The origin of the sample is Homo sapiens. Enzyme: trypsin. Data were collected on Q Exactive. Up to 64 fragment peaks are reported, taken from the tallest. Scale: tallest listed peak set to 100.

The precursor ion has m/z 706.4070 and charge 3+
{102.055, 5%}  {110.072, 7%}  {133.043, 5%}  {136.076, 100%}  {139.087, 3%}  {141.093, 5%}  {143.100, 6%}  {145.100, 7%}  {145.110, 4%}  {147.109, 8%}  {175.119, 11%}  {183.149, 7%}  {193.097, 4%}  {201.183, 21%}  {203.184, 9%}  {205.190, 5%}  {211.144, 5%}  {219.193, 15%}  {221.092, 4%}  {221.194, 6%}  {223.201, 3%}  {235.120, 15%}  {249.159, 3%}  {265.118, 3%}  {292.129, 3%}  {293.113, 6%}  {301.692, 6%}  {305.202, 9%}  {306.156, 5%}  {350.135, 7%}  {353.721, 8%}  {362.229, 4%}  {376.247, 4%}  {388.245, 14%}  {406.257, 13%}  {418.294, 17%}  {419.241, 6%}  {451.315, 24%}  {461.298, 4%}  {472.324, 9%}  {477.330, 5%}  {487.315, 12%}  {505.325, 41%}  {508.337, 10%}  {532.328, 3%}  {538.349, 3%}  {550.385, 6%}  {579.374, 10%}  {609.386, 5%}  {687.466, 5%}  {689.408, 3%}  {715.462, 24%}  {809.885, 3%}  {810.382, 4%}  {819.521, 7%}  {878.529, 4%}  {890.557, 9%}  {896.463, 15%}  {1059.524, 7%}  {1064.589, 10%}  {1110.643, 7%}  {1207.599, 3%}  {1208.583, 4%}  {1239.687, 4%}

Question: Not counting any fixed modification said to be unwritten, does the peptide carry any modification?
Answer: Yes. To be listed: an iTRAQ 8-plex tag on the N-terminus.

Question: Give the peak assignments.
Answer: 175.119: y1 +R, 472.324: y4 +AIL, 609.386: y5 +H, 353.721: y6++ +P, 819.521: y7 +L, 890.557: y8 +A, 1110.643: y10 +GY, 1239.687: y11 +E, 406.257: b1 +[iTRAQ8plex]-T, 505.325: b2 +V, 715.462: b4 +PI, 878.529: b5 +Y, 1064.589: b7 +EG, 689.408: y6-NH3, 487.315: b2-H2O, 477.330: a2, 687.466: a4, 183.149: internal PI-CO, 193.097: internal GY-CO, 211.144: internal PI, 221.092: internal GY, 235.120: internal PH, 265.118: internal YE-CO, 292.129: internal GYA, 293.113: internal YE, 306.156: internal PHA, 350.135: internal YEG, 419.241: internal ALPH, 532.328: internal PHAIL, 102.055: immonium E, 110.072: immonium H, 136.076: immonium Y

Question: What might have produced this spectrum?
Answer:
1) [iTRAQ8plex]-TVPIYEGYALPHAILR (near certain, 99%)

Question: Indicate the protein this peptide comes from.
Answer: Actin, cytoplasmic 2 (ACTG1, P63261), residues 162 to 177; the same sequence is also encoded elsewhere (other genes: 1).

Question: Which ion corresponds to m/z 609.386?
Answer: Assignment for m/z 609.386: y5, i.e. the last 5 residues (HAILR), charge 1+.

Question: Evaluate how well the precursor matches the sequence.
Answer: The theoretical m/z is 706.4069, which gives an error of +0.2 ppm.

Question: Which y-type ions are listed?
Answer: y1, y4, y5, y6, y7, y8, y10 and y11.